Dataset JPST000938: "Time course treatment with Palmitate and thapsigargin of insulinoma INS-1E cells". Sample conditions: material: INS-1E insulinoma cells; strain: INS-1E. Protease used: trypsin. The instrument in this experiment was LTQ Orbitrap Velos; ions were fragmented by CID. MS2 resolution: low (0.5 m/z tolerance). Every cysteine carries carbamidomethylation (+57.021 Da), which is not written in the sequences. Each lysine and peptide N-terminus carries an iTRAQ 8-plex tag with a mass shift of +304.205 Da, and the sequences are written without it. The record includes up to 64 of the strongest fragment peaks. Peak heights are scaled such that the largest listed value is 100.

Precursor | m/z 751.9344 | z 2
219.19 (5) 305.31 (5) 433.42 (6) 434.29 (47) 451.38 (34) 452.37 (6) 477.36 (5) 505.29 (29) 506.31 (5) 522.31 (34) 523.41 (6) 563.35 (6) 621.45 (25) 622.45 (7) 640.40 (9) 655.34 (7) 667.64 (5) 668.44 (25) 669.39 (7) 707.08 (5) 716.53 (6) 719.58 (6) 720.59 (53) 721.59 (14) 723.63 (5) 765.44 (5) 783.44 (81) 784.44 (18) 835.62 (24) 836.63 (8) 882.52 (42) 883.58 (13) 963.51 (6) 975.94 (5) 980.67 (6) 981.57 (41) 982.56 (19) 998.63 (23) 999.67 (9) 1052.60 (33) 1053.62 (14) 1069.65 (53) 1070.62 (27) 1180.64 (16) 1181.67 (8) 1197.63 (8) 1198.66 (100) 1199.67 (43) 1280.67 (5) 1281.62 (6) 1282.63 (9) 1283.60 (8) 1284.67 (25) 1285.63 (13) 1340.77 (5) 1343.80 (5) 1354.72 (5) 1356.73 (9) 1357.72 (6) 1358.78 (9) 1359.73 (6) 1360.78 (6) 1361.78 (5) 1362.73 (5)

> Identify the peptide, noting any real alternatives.
EAYDVVAK (confidence 99%)

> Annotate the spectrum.
b4+ 783.44 | y7+ 1069.65 | y4+ 720.59 | b1+ 434.29 | b5+ 882.52 | b6+ 981.57 | y2+ 522.31 | y1+ 451.38 | b7+ 1052.60 | b2+ 505.29 | y7+ isotope 1070.62 | b3+ 668.44 | y3+ 621.45 | y5+ 835.62 | y6+ 998.63 | b6+ isotope 982.56 | b4+ isotope 784.44 | b7+ isotope 1053.62 | y4+ isotope 721.59 | b5+ isotope 883.58 | y6+ isotope 999.67 | a3+ 640.40 | y5+ isotope 836.63 | y3+ isotope 622.45 | b3+ isotope 669.39 | y6-H2O+ 980.67 | y2+ isotope 523.41 | y1-H2O+ 433.42 | y1+ isotope 452.37 | b6-H2O+ 963.51 | b2+ isotope 506.31 | b4-H2O+ 765.44 | a2+ 477.36

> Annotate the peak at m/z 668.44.
m/z 668.44 is due to b3+, that is, the first 3 residues (EAY), charge 1+.

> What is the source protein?
Zinc finger CCCH type containing 7 A (Zc3h7a, D3ZP12, Rattus norvegicus), residues 141 to 148.

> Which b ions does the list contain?
b1, b2, b3, b4, b5, b6 and b7.